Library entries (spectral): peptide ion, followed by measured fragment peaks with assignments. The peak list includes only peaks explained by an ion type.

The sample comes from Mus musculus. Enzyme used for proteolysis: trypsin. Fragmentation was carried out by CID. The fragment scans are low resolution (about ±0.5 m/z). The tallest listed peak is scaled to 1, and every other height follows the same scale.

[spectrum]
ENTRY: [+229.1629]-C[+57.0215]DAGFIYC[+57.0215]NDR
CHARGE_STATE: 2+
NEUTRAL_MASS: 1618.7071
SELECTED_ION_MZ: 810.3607
ProductMz	Relative	assignment
362.18	0.088	a1
390.13	0.113	b1
505.12	0.903	b2
506.12	0.276	b2 M+1
576.09	0.098	b3
727.02	0.087	y5
780.04	0.291	b5
801.99	1.000	p-NH3 2+
893.18	0.179	b6
1044.15	0.075	y8
1115.14	0.348	y9
Estimated probability: 0.99